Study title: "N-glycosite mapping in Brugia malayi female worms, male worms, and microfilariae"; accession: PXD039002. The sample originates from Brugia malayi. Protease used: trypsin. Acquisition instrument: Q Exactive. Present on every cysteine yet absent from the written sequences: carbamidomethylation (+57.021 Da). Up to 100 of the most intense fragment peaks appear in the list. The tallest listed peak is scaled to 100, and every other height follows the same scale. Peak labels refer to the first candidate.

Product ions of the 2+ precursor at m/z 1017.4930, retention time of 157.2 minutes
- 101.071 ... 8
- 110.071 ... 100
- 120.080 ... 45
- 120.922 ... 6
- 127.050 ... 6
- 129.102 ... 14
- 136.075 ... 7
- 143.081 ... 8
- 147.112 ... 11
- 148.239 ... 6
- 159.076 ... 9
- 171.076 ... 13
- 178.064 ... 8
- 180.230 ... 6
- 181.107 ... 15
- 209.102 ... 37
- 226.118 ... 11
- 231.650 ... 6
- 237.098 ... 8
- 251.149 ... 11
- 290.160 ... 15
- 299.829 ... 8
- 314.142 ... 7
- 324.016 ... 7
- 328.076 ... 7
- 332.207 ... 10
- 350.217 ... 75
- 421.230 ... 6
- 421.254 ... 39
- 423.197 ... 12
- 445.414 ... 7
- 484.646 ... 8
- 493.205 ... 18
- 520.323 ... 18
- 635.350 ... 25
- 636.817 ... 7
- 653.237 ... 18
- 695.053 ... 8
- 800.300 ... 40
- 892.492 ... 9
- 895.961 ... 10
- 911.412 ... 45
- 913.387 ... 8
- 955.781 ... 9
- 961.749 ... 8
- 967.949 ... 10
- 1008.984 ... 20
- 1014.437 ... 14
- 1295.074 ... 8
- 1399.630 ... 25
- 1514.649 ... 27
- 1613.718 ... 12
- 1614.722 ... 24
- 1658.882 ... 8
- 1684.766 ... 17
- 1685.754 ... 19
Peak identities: y1 +K = 147.112, y4 +CGE = 493.205, y5 +C = 653.237, y6 +F = 800.300, y7 +I = 913.387, y8 +T = 1014.437, y12 = 1399.630, y13 +D = 1514.649, y14 +V = 1613.718, y15 +A = 1684.766, y16^2 +H = 911.412, y17^2 +L = 967.949, b3 +VLH = 350.217, b4 +A = 421.254, b5 +V = 520.323, b6 +D = 635.350, b9 +SGL = 892.492, y1-H2O = 129.102, b3-H2O = 332.207, p-NH3^2 = 1008.984, internal HA-CO = 181.107, internal HA = 209.102, internal LH = 251.149, internal HAVD = 423.197, imm Q = 101.071, imm H = 110.071, imm F = 120.080
Assignment: VLHAVDSGLQTIFCCGEK
Match confidence: 0.99
Chemical formula: C87H140N24O28S2 | Cleavages seen: 13 of 17 | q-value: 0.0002 | Source protein: Triosephosphate isomerase (bma-tpi-1, A0A0J9YA50) | Precursor neutral mass: 2032.971 Da